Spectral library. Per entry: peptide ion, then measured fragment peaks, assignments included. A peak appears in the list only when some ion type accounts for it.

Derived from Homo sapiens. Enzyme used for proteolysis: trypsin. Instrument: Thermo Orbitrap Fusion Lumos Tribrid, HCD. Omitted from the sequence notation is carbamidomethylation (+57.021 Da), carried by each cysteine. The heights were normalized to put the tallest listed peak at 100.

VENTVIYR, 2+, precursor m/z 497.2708
84.044 17 E-H2O immonium
86.096 15 L/I immonium
87.055 6 N immonium
102.055 22 E immonium
136.075 6 Y immonium
158.092 5 y1-NH3
175.118 38 y1
188.102 6 internal-NT-CO
198.087 6 internal-NT-H2O
201.123 100 a2
216.098 13 internal-NT
226.083 5 internal-EN-H2O
229.118 41 b2
244.093 4 internal-EN
315.166 8 a3
321.155 17 y2-NH3
327.131 7 internal-ENT-H2O
338.182 21 y2
343.161 4 b3
345.139 4 internal-ENT
426.197 8 b4-H2O
428.251 6 internal-NTVI
434.241 9 y3-NH3
444.209 5 b4
451.267 50 y3
550.335 30 y4
651.384 26 y5
747.411 5 y6-H2O
748.404 10 y6-NH3
765.427 59 y6
877.447 5 y7-NH3
894.472 15 y7
Confidence in the match: confident

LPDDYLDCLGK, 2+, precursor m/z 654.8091
129.102 33 y1-H2O
130.086 18 y1-NH3
133.043 10 C(cam) immonium
136.076 57 Y immonium
147.113 18 y1
183.149 35 a2
185.092 37 internal-PD-CO
186.123 18 y2-H2O
204.134 63 y2
211.144 18 b2
213.087 54 internal-PD
276.064 19 internal-DC
317.218 24 y3
328.114 100 internal-PDD
389.149 28 internal-LDC
392.180 16 internal-DYL
394.126 29 internal-DDY
441.200 11 b4
477.249 71 y4
491.178 36 internal-PDDY
592.276 78 y5
598.270 78 y10²⁺
604.259 23 b5
705.362 77 y6
719.283 18 internal-PDDYLD
868.422 39 y7
983.452 34 y8
1098.475 43 y9
1195.534 11 y10
Confidence in the match: confident

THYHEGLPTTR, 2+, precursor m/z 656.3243
110.071 22 H immonium
136.075 4 Y immonium
175.119 20 y1
211.119 9 a2
221.103 4 b2-H2O
239.114 100 b2
259.141 6 y2-NH3
267.108 7 internal-HE
273.134 13 internal-HY-CO
301.130 26 internal-HY
384.166 7 b3-H2O
397.207 23 internal-EGLP
402.177 51 b3
430.172 10 internal-YHE
437.213 9 internal-HEGL
455.741 17 y8²⁺
457.240 14 y4-NH3
474.267 24 y4
487.193 4 internal-YHEG
539.238 7 b4
605.802 12 y10²⁺
644.373 64 y6
773.416 52 y7
910.473 60 y8
1073.538 37 y9
Confidence in the match: confident